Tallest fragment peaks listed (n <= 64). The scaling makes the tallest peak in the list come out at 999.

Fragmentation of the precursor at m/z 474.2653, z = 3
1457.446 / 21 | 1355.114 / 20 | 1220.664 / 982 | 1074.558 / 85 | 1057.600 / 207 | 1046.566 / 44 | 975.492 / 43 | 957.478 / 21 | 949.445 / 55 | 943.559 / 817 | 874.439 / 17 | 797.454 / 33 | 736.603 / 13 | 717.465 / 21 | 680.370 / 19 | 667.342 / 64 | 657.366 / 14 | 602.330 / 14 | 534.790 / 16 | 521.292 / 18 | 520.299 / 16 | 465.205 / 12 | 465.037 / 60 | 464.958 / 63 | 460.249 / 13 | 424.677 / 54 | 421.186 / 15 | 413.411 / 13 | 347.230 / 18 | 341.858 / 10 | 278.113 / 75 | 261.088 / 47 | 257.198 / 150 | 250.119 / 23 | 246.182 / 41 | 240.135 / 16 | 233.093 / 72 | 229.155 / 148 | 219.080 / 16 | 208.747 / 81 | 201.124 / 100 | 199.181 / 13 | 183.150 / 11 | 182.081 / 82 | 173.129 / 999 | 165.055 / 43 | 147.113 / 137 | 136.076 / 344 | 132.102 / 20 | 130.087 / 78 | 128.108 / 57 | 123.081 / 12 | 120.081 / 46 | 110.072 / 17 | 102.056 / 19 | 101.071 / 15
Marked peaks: [(147.113, "y1 +K"), (246.182, "y2 +V"), (347.230, "y3 +T"), (717.465, "y6 +RTI"), (943.559, "y8 +PE"), (1057.600, "y9 +N"), (1220.664, "y10 +Y"), (201.124, "b2 +SI"), (1074.558, "b9"), (130.087, "y1-NH3"), (229.155, "y2-NH3"), (520.299, "y9-H2O++"), (173.129, "a2"), (1046.566, "a9"), (250.119, "YN-CO internal"), (278.113, "YN internal"), (102.056, "immonium E"), (136.076, "immonium Y")]
Best hit: SIYNPERTITVK, 99%
Chemical formula: C63H105N17O20; Calculated monoisotopic mass: 1419.7722 Da; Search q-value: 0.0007; Protein: Insulin-like growth factor 2 mRNA-binding protein 2 (IGF2BP2, Q9Y6M1); Organism: Homo sapiens; Measured neutral mass: 1419.774 Da; Order not shown by the fragments: S1-I2, P5-E6, R7-I9

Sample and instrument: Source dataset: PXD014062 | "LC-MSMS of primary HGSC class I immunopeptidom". Organism(s): Homo sapiens. Sample conditions: material: ovarian tumor tissue; clinical group: high-grade serous ovarian carcinoma; extract: MHC class I immunoprecipitated peptides (W6/32). Protease digestion: not performed. Spectrometer: Q Exactive HF.